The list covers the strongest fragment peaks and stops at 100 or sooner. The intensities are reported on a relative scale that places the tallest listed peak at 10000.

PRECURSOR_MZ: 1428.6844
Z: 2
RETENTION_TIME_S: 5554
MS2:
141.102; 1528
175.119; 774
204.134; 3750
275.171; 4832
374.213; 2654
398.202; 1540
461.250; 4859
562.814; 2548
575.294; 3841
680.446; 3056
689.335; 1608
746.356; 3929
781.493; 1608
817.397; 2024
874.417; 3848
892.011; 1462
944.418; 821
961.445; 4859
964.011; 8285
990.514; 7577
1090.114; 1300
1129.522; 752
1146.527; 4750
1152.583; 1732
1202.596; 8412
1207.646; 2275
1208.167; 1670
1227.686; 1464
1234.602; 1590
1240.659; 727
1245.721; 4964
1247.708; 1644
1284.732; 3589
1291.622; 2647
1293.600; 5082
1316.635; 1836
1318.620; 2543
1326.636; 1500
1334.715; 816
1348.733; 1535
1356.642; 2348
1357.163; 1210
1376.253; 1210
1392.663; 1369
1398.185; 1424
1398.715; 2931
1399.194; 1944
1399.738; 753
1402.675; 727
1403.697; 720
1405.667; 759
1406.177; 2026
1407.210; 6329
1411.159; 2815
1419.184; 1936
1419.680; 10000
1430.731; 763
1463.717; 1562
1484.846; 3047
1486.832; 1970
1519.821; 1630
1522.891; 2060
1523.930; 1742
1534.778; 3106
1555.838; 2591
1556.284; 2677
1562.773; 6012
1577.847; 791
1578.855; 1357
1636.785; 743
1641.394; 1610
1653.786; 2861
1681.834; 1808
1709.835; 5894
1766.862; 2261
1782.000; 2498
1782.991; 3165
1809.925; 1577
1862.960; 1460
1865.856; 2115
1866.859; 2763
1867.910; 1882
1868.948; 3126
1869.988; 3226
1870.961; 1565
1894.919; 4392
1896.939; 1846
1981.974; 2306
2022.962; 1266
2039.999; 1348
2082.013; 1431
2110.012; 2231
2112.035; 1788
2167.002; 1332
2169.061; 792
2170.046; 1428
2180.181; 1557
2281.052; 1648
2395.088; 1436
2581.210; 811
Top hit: SGPFGQIFRPDNFVFGQSGAGNNWAKG with an M+1 precursor 90%
Mods: none | Elemental formula: C130H183N37O37 | Theoretical neutral mass: 2854.3576 Da | Bond coverage: 16 of 26 | Residues the ladder does not order: S1-R9, P10-D11, K26-G27
Fragment assignments: 204.134 y2, 275.171 y3, 461.250 y4, 575.294 y5, 689.335 y6, 746.356 y7, 817.397 y8, 874.417 y9, 944.418 y10-NH3, 961.445 y10, 990.514 b9, 1146.527 y12, 1202.596 b11, 1293.600 y13, 1316.635 b12, 1326.636 b25 2+, 1392.663 y14, 1419.184 p-H2O 2+, 1419.680 p-NH3 2+, 1463.717 b13, 1534.778 a14, 1562.773 b14, 1653.786 y16, 1709.835 b15, 1766.862 b16, 1865.856 y18, 1866.859 y18 iso1, 1894.919 b17, 1981.974 b18, 2082.013 a20, 2110.012 b20, 2281.052 b22, 2581.210 b24

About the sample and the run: Sample organism: Homo sapiens. The sample: strain: NB4; material: cells; medium: RPMI-1640; method: label-free nanoLC-MS/MS, Q Exactive, Top10 HCD. Fragmentation by HCD.